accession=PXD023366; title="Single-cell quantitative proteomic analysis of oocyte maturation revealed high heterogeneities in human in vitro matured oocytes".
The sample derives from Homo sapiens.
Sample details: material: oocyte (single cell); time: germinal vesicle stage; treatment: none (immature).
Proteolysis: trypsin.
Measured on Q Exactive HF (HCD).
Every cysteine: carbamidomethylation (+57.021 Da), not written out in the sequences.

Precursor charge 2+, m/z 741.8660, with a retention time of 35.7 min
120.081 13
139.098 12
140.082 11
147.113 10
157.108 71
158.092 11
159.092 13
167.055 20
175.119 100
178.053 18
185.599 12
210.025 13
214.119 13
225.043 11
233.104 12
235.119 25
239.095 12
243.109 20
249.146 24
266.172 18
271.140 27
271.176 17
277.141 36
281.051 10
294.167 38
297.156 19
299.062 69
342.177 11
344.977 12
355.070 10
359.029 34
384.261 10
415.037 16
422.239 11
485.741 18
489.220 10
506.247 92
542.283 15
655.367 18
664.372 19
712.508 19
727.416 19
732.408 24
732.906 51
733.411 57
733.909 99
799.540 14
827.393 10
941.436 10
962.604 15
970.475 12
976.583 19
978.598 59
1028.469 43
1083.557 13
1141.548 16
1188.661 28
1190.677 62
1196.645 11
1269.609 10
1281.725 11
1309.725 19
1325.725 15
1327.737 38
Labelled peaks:
ion	m/z
y8	1028.469
b3	271.140
y9	1141.548
b2	214.119
imm F	120.081
b4	342.177
y3	422.239
y11	1269.609
y6	827.393
y7	941.436
y1	147.113
Candidate sequences:
1. VNGAISNFEEFQK (prob. 0.90)
Theoretical neutral mass: 1481.7151 Da
Mass error: +1.6 ppm
Explained intensity: 11%
Backbone bonds with an ion: 8 of 12
Protein: Phosphate-regulating neutral endopeptidase PHEX (PHEX, P78562)
Position in protein: 717-729
Organism: Homo sapiens
Observed mass: 1481.717 Da